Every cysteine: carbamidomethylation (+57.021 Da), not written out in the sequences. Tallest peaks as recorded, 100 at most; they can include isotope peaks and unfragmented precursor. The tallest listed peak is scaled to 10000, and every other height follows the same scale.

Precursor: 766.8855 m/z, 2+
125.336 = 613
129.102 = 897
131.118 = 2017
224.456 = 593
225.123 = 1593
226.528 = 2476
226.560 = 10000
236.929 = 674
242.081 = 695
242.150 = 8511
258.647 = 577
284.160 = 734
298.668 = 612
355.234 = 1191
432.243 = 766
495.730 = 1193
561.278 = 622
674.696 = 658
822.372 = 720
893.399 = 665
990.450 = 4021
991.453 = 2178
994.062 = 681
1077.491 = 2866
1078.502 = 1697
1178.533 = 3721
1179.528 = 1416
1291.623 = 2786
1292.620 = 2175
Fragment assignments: 432.243 (y4), 561.278 (y5), 822.372 (y7), 893.399 (y8), 990.450 (y9), 495.730 (y9 2+), 1077.491 (y10), 1178.533 (y11), 1291.623 (y12), 242.150 (b2), 355.234 (b3), 129.102 (y1-H2O), 225.123 (b2-NH3), 991.453 (y9 iso1), 1078.502 (y10 iso1), 1179.528 (y11 iso1), 1292.620 (y12 iso1)
Possible sequences:
1. IQLTSPACTEVGEK (confidence 99%)
Elemental formula: C64H109N17O24S
Calculated monoisotopic mass: 1531.7552 Da
Intensity explained: 65%
Neutral mass: 1531.756 Da
Residues the ladder does not order: I1-Q2, C8-T9, V11-K14

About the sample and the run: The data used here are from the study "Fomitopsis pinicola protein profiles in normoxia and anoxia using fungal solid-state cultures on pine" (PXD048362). Sample: Fomitopsis pinicola. enzyme=trypsin. Acquired on Orbitrap Exploris 480.